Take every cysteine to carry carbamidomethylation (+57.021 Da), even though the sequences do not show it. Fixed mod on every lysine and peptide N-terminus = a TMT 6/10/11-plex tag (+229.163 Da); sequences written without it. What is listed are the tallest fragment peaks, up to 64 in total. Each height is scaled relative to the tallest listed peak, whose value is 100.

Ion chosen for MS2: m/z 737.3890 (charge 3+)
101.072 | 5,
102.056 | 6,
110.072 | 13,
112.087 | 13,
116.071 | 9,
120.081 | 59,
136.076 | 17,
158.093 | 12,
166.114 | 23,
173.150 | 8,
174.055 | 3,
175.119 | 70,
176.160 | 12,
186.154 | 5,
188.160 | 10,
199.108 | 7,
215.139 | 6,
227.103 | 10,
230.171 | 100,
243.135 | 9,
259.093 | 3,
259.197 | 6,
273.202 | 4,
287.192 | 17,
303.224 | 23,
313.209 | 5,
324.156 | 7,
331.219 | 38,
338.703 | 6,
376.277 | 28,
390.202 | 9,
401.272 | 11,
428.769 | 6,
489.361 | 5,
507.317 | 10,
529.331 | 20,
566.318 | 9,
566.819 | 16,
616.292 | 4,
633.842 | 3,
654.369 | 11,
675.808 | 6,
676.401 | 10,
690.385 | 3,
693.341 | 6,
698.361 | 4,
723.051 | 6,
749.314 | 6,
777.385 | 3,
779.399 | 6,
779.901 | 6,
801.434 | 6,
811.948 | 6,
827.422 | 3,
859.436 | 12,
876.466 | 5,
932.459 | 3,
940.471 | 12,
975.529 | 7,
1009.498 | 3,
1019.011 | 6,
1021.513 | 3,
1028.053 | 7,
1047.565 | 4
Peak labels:
175.119  y1
876.466  y6
975.529  y7
566.318  y8 2+
940.471  y14 2+
331.219  b1
654.369  b4
801.434  b5
158.093  y1-NH3
859.436  y6-NH3
507.317  b3-H2O
303.224  a1
324.156  PPE internal
749.314  PPEFYD internal
101.072  Q immonium
102.056  E immonium
112.087  R-NH3 immonium
120.081  F immonium
136.076  Y immonium
230.171  intact tag
Rank 1: TPPEFYDRVW(+31.99)QILER
Probability correct: 0.55
Other candidates: another sequence or form, probability 0.45

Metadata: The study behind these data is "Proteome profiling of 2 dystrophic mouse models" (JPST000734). Sample: Mus musculus. Muscle cryosections lysed in SDS, filter-aided digestion with trypsin, TMT10plex labelling, IPG-IEF pH 3.7-4.9 peptide fractionation; nanoLC C18 with DMSO/formic acid gradient, Q Exactive data-dependent top-5 HCD. Recorded for this sample: strain: C57BL/6 background; material: tibialis anterior muscle; health: mixed: healthy and Duchenne muscular dystrophy models; time: 80 weeks of age; multiplexed genotypes: wild type, mdx, mdx52 (3 mice each); fraction: IEF fraction 61. Protein digestion was performed with trypsin. Acquisition: HCD on Q Exactive.